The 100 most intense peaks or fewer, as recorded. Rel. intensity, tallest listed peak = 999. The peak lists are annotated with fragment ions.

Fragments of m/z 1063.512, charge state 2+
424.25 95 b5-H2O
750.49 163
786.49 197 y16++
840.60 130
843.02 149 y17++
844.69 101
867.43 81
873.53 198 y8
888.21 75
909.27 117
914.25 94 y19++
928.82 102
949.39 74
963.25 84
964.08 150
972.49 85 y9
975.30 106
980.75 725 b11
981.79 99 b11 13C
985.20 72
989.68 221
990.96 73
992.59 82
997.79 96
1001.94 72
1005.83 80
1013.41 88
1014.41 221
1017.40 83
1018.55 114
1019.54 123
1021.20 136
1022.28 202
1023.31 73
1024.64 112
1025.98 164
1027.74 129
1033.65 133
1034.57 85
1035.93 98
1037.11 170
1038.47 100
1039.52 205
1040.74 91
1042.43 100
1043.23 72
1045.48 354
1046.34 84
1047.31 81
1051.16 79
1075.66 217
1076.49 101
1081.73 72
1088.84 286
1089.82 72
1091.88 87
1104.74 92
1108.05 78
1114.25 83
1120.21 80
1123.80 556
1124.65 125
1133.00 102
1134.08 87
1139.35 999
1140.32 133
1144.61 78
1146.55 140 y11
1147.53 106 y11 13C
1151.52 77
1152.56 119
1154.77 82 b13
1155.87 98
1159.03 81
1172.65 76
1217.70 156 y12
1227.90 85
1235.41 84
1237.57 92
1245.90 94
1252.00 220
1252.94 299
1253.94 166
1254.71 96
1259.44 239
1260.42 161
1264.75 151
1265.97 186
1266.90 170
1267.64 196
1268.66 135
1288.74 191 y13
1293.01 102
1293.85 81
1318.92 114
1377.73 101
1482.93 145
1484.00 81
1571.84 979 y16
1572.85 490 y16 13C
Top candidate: EGLAALPADAASSVGAMLC[Carbamidomethyl]GHK
Match confidence: high, 90%
Other contenders: -
PTMs: carbamidomethylation on C19
Molecular formula: C89H148N26O30S2
Theoretical neutral mass: 2125.0296 Da
Explained intensity: 24%
Bonds covered: 8 of 21
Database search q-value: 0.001
Taxon: Chlamydomonas reinhardtii
Residues the ladder does not order: E1-L3, P7-D9, G15-K22

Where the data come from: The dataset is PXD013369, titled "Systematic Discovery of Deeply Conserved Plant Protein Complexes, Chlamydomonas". Sampled organism(s): Chlamydomonas reinhardtii. Sample details: run type: fraction series; strain: UTEX 2337 (cell wall-less); material: whole cells; extract: nuclear extract (CelLytic PN kit); method: size exclusion fractionation (BioSep-SEC-s4000), Orbitrap Fusion; fraction: 34. The peptides result from digestion with trypsin. Fragment m/z values are accurate only to about 0.5.